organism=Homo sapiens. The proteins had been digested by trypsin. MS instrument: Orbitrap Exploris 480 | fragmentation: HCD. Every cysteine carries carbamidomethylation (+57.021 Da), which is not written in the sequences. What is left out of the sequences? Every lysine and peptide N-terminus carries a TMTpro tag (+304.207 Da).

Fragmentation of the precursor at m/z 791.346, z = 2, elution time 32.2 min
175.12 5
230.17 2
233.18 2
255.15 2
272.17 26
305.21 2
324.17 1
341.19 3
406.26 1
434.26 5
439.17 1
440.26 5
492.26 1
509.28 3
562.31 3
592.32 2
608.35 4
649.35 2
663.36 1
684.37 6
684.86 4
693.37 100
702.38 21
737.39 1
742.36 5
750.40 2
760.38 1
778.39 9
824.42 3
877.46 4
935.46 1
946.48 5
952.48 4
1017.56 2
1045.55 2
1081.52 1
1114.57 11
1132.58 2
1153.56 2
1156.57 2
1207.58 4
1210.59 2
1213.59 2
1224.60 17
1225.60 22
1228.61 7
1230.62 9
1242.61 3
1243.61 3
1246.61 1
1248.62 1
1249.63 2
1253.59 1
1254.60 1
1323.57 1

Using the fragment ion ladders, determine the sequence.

For the precursor at m/z 791.346 in charge state 2+, the neutral mass is 1580.677 Da.

y series (read from the C-terminus; start 19.018, water plus a proton):
y1 175.12: +156.10 = R
y2 272.17: +97.05 = P
y3 439.17: +167.00 = S(+79.97)
End of the y ladder to MH+: 1142.51 = an unassigned stretch

From a start of one proton (1.007), the b ions read from the N-terminal end:
b1 434.26: +433.25 = E with the terminal +304.21
b2 562.31: +128.05 = Q
b3 649.35: +87.04 = S
b4 778.39: +129.04 = E
b5 877.46: +99.07 = V

Joining the ladders at b 877.46 and y 439.17: 266.06 = an unassigned stretch

From these steps alone: EQSEV[266.06 Da]S(ph)PR.

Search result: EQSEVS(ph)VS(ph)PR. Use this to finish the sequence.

- S(ph)V: calculated 266.067, observed 266.06
Whole peptide: calculated 1580.681 Da, measured 1580.677.

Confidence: 99%
Peak labels:
y1 +R	175.12
y2 +P	272.17
y3 +S(ph)	439.17
b1 +E	434.26
b2 +Q	562.31
b3 +S	649.35
b4 +E	778.39
b5 +V	877.46
y2-NH3	255.15
y3-H3PO4	341.19
y4-H3PO4	440.26
b4-H2O	760.38
b6-H3PO4	946.48
b7-H3PO4	1045.55
a1	406.26
a4	750.40
precursor-H3PO4^2+	742.36
cleaved tag	305.21